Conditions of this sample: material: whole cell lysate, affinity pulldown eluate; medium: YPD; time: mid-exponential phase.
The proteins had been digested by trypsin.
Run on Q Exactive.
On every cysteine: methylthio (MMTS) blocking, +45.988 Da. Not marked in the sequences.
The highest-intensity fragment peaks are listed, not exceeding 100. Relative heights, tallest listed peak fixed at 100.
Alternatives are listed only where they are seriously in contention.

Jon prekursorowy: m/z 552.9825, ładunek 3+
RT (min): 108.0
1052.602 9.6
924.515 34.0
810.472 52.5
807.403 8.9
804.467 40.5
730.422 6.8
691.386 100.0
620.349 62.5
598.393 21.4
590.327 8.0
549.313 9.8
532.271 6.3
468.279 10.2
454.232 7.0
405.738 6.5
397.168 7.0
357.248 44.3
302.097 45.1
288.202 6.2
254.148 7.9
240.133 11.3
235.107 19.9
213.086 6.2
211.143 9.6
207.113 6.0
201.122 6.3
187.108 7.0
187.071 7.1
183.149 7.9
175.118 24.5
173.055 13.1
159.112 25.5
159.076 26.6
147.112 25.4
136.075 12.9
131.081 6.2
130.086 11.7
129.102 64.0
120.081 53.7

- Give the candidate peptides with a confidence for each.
  ASVSFLKNPDLQPIK
Probability correct: 0.99

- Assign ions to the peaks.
  147.112 y1 | 357.248 y3 | 598.393 y5 | 810.472 y7 | 405.738 y7^2 | 924.515 y8 | 1052.602 y9 | 159.076 b2 | 129.102 y1-H2O | 130.086 y1-NH3 | 468.279 y4-NH3 | 691.386 y12-H2O^2 | 240.133 b3-H2O | 131.081 a2 | 159.112 int(SV-CO) | 183.149 int(PI-CO) | 187.108 int(SV) | 207.113 int(SF-CO) | 211.143 int(PI) | 213.086 int(PD) | 235.107 int(SF) | 454.232 int(PDLQ) | 120.081 F immonium

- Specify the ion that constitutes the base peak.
  m/z 691.386 is assigned as y12-H2O^2, that is, the last 12 residues (SFLKNPDLQPIK), charge 2+ after loss of water.

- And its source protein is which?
  Thiamine transporter (THI7, Q05998), residues 22 to 36.